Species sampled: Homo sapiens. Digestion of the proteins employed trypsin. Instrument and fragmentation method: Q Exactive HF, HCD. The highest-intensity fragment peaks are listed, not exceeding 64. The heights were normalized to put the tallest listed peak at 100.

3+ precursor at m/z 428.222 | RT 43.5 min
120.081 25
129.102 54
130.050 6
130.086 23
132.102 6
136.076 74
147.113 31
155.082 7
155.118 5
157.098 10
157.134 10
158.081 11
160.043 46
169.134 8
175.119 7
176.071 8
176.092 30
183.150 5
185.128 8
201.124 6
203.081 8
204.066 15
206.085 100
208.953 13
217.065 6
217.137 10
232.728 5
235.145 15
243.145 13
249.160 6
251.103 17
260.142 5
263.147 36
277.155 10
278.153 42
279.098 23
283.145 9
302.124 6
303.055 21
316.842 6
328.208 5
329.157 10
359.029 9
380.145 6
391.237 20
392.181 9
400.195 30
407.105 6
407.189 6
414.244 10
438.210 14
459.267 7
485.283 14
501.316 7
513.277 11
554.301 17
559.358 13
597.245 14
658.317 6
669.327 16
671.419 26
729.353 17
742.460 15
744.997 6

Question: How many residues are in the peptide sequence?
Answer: Residue count: 11.

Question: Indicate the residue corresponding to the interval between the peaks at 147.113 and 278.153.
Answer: For a gap of 131.040, the match is methionine (M), with residue mass 131.040.

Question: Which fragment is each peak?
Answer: {"147.11": "y1", "278.15": "y2", "391.24": "y3", "554.30": "y4", "669.33": "y5", "400.20": "b4", "513.28": "b5", "729.35": "b7", "129.10": "y1-H2O", "130.09": "y1-NH3", "260.14": "y2-H2O", "485.28": "a5", "329.16": "int. GRD", "380.15": "int. TDY", "392.18": "int. DYL", "136.08": "Imm-Y"}

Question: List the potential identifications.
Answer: AGRDLTDYLMK [99%]

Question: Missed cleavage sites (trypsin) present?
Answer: Count: 1. Location: after R3.

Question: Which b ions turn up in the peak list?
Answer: b4, b5 and b7.